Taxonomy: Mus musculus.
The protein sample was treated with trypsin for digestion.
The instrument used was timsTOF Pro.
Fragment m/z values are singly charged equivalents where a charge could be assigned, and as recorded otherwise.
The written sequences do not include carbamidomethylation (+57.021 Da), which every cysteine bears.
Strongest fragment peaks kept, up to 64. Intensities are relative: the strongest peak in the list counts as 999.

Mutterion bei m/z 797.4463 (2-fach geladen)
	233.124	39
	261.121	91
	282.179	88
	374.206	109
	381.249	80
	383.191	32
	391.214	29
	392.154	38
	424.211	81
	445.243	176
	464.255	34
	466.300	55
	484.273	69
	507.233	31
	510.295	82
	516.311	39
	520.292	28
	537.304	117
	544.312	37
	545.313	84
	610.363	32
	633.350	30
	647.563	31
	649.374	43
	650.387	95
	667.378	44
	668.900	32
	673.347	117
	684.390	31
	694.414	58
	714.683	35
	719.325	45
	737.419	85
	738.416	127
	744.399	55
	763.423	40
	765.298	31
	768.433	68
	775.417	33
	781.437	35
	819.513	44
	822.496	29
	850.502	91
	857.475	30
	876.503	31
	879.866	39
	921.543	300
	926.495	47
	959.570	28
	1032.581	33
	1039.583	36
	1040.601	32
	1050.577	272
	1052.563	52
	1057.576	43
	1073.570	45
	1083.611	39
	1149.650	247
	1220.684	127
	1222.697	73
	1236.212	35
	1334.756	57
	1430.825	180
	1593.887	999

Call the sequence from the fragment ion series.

The precursor ion at m/z 797.4463 carries charge 2+, so its neutral mass is 1592.878 Da.

y ions in order from the C-terminus, measured from water plus a proton (19.018):
y(n) 424.211: +405.193 = an open gap
y(n) 537.304: +113.093 = L/I
y(n) 650.387: +113.083 = L/I
y(n) 737.419: +87.032 = S
y(n) 850.502: +113.083 = L/I
y(n) 921.543: +71.041 = A
y(n) 1050.577: +129.034 = E
y(n) 1149.650: +99.073 = V
y(n) 1220.684: +71.034 = A
y(n) 1430.825: +210.141 = a gap that could be L/I + P
The gap from the last y ion to the whole peptide (MH+) is 163.06, which corresponds to Y

b-ion ladder, read starting at the N-terminus, from a single proton (1.007):
b2 261.121: +260.114 = a gap that could be L/I + M(+15.99), or P + Y
b3 374.206: +113.085 = L/I
b4 445.243: +71.037 = A
b5 544.312: +99.069 = V
b6 673.347: +129.035 = E
b7 744.399: +71.052 = A
b8 857.475: +113.076 = L/I
b10 1057.576: +200.101 = a gap that could be L/I + S, or T + V

From b 261.121, y 1430.825 and the neutral mass: 97.05 = P

Putting the steps together: YPLAVEALSLL{405.193}. This is not a full sequence. L is written for L/I.

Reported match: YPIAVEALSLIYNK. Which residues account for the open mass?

405.193 Da is YNK, whose residues add up to 405.201.
The peptide's calculated mass is 1592.881 Da.

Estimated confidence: near certain
Ions assigned:
a2	233.124
b2	261.121
PIA internal	282.179
b3	374.206
PIAV internal	381.249
y3	424.211
b4	445.243
y4	537.304
b5	544.312
y5-NH3	633.350
y5	650.387
y12++	667.378
b6	673.347
y6	737.419
b7	744.399
y7	850.502
b8	857.475
y8	921.543
b9-H2O	926.495
y9-H2O	1032.581
b10-H2O	1039.583
y9	1050.577
b10	1057.576
y10	1149.650
y11	1220.684
y13	1430.825
precursor	1593.887